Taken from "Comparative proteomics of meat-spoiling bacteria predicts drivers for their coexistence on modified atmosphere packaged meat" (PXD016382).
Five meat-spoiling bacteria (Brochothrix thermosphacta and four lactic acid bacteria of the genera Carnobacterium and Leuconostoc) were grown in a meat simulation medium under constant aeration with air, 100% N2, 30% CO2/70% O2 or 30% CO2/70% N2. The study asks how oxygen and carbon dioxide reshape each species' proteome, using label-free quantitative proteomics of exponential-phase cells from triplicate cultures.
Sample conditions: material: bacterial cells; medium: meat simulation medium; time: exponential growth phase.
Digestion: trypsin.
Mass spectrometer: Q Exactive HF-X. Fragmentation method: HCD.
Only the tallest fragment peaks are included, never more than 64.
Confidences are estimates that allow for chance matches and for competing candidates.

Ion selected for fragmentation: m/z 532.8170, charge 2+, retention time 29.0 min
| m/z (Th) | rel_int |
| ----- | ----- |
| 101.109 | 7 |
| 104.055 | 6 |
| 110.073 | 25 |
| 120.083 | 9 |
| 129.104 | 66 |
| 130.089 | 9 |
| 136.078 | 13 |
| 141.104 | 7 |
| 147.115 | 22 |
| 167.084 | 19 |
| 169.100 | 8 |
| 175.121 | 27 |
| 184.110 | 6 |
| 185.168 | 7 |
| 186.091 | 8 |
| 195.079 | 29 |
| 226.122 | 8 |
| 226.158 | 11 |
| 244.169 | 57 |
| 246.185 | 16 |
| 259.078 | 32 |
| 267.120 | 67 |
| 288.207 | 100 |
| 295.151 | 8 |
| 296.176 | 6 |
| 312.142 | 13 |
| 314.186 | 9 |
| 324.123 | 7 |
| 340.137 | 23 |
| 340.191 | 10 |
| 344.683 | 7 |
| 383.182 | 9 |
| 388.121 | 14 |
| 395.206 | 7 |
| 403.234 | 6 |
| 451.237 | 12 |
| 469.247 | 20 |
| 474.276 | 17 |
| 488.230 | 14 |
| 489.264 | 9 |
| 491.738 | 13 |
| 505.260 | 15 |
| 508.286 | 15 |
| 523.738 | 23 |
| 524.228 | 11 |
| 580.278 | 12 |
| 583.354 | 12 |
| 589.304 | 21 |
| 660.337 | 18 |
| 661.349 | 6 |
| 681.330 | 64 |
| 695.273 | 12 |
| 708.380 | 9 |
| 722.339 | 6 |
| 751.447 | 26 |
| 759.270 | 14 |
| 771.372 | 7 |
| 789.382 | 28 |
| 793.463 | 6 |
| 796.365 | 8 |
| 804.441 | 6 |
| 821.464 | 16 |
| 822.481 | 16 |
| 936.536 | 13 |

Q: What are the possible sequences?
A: KNAPAPEIPK - 0.99

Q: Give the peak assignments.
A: {"101.109": "a1", "129.104": "y1-H2O", "130.089": "y1-NH3", "147.115": "y1", "226.122": "b2-NH3", "226.158": "y2-H2O", "244.169": "y2", "296.176": "b3-H2O", "314.186": "b3", "403.234": "y8-NH3++", "583.354": "y5", "708.380": "b7", "751.447": "y7", "804.441": "b8-NH3", "821.464": "b8", "822.481": "y8", "936.536": "y9"}

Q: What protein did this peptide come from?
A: RNA helicase (CKN69_01810, A0A2R7ZYS2, Carnobacterium divergens), residues 394 to 403.

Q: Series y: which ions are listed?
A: y1, y2, y5, y7, y8 and y9.